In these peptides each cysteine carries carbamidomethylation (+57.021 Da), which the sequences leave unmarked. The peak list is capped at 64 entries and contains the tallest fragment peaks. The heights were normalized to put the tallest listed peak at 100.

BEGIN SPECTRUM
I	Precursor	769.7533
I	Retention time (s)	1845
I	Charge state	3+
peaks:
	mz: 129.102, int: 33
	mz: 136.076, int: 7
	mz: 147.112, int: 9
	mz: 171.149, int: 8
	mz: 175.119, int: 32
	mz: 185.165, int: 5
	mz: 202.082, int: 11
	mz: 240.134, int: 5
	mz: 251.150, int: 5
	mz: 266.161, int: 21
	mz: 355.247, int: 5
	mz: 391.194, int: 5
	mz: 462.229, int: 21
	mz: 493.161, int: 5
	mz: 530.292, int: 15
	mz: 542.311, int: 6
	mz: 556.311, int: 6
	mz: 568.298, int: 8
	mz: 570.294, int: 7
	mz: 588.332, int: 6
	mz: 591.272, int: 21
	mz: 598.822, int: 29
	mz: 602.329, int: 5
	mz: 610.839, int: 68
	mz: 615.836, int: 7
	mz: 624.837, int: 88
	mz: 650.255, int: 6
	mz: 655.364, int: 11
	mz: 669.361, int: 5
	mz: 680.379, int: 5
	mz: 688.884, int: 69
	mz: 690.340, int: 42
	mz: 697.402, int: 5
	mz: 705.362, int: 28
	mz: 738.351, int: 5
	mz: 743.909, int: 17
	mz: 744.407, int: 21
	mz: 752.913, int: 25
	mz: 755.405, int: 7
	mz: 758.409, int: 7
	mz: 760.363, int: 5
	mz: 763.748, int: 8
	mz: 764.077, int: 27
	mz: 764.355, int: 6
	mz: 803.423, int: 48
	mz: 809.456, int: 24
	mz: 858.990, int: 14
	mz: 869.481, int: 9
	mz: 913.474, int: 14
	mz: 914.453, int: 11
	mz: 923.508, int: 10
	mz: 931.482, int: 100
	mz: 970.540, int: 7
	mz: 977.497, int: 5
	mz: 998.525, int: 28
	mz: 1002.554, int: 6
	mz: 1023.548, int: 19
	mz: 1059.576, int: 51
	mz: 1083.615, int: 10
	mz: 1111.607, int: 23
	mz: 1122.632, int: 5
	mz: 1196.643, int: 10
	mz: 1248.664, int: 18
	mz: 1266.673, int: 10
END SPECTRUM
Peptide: VVRQEKEELHKQLVEASER - 0.99
Chemical formula: C98H167N31O33 | Calculated monoisotopic mass: 2306.2343 Da | Error: +1.7 ppm | Explained intensity: 74% | Bonds covered: 13 of 18 | Protein: Serine/threonine-protein kinase MRCK beta (CDC42BPB, Q9Y5S2) | Species: Homo sapiens | Neutral mass: 2306.238 Da | Order not shown by the fragments: V1-R3, Q4-E7
Labelled peaks: 171.149 is a2, 175.119 is y1, 251.150 is LH internal, 266.161 is HK internal, 355.247 is b3, 391.194 is y3, 462.229 is y4, 530.292 is y9(2+), 556.311 is b9(2+), 591.272 is y5, 598.822 is y10(2+), 615.836 is b10-18(2+), 624.837 is b10(2+), 655.364 is y11(2+), 688.884 is b11(2+), 690.340 is y6, 743.909 is b12-18(2+), 744.407 is b12-17(2+), 752.913 is b12(2+), 763.748 is prec-18(3+), 764.077 is prec-17(3+), 803.423 is y7, 809.456 is b13(2+), 858.990 is b14(2+), 869.481 is b7, 913.474 is y8-18, 914.453 is y8-17, 923.508 is b15(2+), 931.482 is y8, 998.525 is b8, 1002.554 is b17(2+), 1059.576 is y9, 1083.615 is a9, 1111.607 is b9, 1196.643 is y10, 1248.664 is b10

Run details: The biological material was derived from Homo sapiens. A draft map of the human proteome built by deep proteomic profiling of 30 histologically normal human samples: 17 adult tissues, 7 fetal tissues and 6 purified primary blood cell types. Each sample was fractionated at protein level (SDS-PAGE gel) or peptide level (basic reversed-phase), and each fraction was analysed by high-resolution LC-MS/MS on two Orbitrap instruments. Sample details: clinical group: histologically normal; time: fetal; material: heart; extract: basic reversed-phase peptide fractionation; method: basic reversed-phase fractionation, LTQ Orbitrap Elite; fraction: 25. Cleaved with trypsin. Fragmentation was carried out by HCD.